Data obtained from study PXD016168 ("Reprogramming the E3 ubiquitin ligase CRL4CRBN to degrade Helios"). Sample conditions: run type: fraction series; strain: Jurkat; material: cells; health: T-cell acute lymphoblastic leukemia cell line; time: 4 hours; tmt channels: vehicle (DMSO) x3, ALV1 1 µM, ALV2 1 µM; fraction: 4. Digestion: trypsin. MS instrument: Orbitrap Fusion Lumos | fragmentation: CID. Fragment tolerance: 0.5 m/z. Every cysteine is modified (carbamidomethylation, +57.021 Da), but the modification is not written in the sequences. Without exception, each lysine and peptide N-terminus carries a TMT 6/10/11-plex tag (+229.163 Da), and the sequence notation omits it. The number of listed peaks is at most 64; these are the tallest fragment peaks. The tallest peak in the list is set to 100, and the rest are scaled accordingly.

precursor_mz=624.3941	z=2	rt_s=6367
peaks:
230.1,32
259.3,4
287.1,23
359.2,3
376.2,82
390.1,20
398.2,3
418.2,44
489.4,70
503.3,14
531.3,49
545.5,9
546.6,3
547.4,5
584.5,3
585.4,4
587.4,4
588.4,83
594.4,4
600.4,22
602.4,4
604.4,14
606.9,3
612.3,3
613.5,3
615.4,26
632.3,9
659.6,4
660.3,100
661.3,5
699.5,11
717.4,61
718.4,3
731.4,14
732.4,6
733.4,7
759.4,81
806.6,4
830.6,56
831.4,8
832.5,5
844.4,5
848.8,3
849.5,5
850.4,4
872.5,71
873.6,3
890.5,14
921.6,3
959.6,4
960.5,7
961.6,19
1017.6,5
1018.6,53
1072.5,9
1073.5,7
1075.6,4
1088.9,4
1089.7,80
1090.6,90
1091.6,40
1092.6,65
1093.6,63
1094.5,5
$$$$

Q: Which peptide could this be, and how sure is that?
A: GMLEVIK (98%)

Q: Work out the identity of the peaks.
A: 376.2 [y1]; 489.4 [y2]; 588.4 [y3]; 717.4 [y4]; 830.6 [y5]; 961.6 [y6]; 287.1 [b1]; 418.2 [b2]; 531.3 [b3]; 660.3 [b4]; 759.4 [b5]; 872.5 [b6]; 699.5 [y4-18]; 259.3 [a1]; 390.1 [a2]; 503.3 [a3]; 632.3 [a4]; 731.4 [a5]; 615.4 [precursor-18^2]; 661.3 [b4 isotope]; 718.4 [y4 isotope]; 831.4 [y5 isotope]; 873.6 [b6 isotope]

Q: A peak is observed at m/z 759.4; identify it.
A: The ion observed at m/z 759.4 is b5. It represents the first 5 residues (GMLEV), charge 1+.

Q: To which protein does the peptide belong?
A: N-acylneuraminate-9-phosphatase (NANP, Q8TBE9), residues 27 to 33.